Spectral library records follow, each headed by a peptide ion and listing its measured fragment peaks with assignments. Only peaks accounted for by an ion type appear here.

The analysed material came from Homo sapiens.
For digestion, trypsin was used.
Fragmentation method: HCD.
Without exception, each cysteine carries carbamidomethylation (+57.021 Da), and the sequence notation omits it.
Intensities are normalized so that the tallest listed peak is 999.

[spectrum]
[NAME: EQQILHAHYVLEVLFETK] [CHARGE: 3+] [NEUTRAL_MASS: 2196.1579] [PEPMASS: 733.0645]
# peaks
(1077.628 439)[y9] (978.559 650)[y8] (970.532 251)[y16^2+]
(962.024 379)[y16-NH3^2+] (939.492 277)[b8-H2O] (906.511 299)[y15^2+]
(865.470 445)[y7] (793.419 281)[y13^2+] (736.426 311)[y6]
(731.385 334)[b12^2+] (727.058 245)[prec-H2O^3+] (722.384 388)[b12-H2O^2+]
(637.357 294)[y5] (610.318 186)[b10^2+] (601.314 238)[b10-H2O^2+]
(552.274 404)[b9-NH3^2+] (551.780 458)[b9-H2O^2+] (524.276 298)[y4]
(481.242 221)[b4-H2O] (479.250 245)[b8^2+] (470.240 999)[b8-H2O^2+]
(368.158 585)[b3-H2O] (359.195 189)[y3-H2O] (258.109 245)[b2]
(248.161 521)[y2] (242.151 482)[internal-QI] (240.098 471)[b2-H2O]
(147.113 247)[y1] (136.076 537)[Y immonium] (129.103 428)[y1-H2O]
(120.081 201)[F immonium] (110.072 283)[H immonium]
Reliability: 0.99

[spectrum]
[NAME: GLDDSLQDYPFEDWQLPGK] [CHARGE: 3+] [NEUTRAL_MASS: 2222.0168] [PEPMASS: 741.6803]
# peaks
(1216.599 174)[y10] (1119.550 98)[y9] (1007.429 90)[b9]
(972.482 167)[y8] (843.438 156)[y7] (803.333 88)[internal-PFEDWQ]
(728.410 108)[y6] (608.803 126)[y10^2+] (601.284 65)[b6]
(542.330 80)[y5] (525.305 52)[y5-NH3] (489.199 169)[internal-PFED]
(488.200 68)[b5] (430.173 73)[internal-DWQ] (414.271 190)[y4]
(401.165 67)[b4] (374.172 97)[internal-PFE] (318.094 69)[internal-DDS]
(315.147 50)[internal-WQ] (301.188 999)[y3] (286.140 69)[b3]
(245.129 110)[internal-PF] (244.093 403)[internal-QD] (242.150 59)[internal-LQ]
(217.134 180)[internal-PF-CO] (216.098 121)[internal-QD-CO] (204.135 183)[y2]
(201.124 83)[internal-SL] (186.124 51)[y2-H2O] (173.129 70)[internal-SL-CO]
(171.113 188)[b2] (159.092 260)[W immonium] (147.113 180)[y1]
(143.118 406)[a2] (136.076 583)[Y immonium] (130.087 75)[y1-NH3]
(129.103 239)[y1-H2O] (120.081 388)[F immonium] (102.056 110)[E immonium]
(101.072 94)[Q immonium]
Reliability: 0.99